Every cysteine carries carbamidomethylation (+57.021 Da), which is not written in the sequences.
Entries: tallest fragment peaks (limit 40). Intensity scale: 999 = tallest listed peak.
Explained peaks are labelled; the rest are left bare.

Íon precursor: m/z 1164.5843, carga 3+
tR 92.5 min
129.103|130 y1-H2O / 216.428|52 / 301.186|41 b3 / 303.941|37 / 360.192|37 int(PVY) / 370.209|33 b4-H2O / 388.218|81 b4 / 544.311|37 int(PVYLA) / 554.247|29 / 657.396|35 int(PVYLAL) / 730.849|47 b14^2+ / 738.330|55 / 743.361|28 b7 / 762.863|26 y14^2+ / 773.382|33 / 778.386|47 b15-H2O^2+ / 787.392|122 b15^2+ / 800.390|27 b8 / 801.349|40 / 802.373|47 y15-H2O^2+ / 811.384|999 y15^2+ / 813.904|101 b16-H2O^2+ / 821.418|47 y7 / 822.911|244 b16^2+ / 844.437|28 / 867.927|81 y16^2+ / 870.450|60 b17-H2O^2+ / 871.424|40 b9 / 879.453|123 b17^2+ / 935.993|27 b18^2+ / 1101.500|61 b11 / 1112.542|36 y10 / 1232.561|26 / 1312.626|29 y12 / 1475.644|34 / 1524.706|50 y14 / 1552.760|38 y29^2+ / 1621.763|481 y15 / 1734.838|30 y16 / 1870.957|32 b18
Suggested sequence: ATKSPEEGAETPVYLALLPPDAEGPHGQFVQDK (90%)
Modified residues: none
Intensity explained: 91%
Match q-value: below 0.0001

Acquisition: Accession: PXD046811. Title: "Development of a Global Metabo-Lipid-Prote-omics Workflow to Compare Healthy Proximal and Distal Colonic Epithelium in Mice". Material from Mus musculus was analysed. Sample details: genotype: wild type; health: healthy. The digest was prepared with trypsin. Data were collected with HCD fragmentation on Q Exactive HF-X.